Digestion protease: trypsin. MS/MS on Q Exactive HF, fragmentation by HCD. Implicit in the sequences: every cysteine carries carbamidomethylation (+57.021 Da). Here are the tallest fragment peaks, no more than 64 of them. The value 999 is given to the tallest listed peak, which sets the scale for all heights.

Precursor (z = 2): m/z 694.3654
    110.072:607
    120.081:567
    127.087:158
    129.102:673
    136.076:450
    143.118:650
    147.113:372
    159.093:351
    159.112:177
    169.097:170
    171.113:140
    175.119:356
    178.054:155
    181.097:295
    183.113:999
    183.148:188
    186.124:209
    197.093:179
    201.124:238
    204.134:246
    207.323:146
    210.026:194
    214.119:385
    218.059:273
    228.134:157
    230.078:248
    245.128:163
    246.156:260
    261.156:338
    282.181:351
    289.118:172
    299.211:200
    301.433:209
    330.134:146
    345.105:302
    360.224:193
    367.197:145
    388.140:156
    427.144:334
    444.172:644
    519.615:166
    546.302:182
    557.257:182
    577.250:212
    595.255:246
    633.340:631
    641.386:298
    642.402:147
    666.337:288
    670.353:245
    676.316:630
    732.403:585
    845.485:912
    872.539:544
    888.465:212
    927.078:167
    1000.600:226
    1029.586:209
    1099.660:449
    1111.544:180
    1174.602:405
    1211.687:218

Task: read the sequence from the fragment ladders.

At charge 2+, a precursor m/z of 694.3654 gives a neutral mass of 1386.716 Da.

Take water plus a proton (19.018) as the start and read the y series from the C-terminus:
y1 147.113: +128.095 = K
y2 261.156: +114.043 = N
y3 360.224: +99.068 = V
y4 546.302: +186.078 = W
y5 633.340: +87.038 = S
y6 732.403: +99.063 = V
y7 845.485: +113.082 = L/I
y ion 1174.602: +329.117 = an open gap
Remainder from the last y ion to MH+: 213.12 = tentatively G + R, or N + V, order unknown

For the b series, read from the N-terminus and start from a proton (1.007):
b2 214.119: +213.112 = tentatively G + R, or N + V, order unknown
b4 444.172: +230.053 = a mass that would fit D + D

From b 444.172, y 845.485 and the neutral mass: 99.07 = V

Partial sequence: <213.112><230.053>VLVSWVNK. Each L may be isoleucine.

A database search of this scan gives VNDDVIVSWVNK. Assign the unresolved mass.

Gap 213.112 -> VN (213.111)
Gap 230.053 -> DD (230.054)
The whole peptide comes to 1386.714 Da, against 1386.716 measured.

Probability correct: 0.99
Fragment assignments: y(1)-H2O 129.102 | y(1) 147.113 | imm. W 159.093 | a(2) 186.124 | b(2)-NH3 197.093 | b(2) 214.119 | y(2) 261.156 | NDD internal 345.105 | y(3) 360.224 | b(4)-NH3 427.144 | b(4) 444.172 | y(4) 546.302 | y(5) 633.340 | y(6) 732.403 | y(7) 845.485 | y(10) 1174.602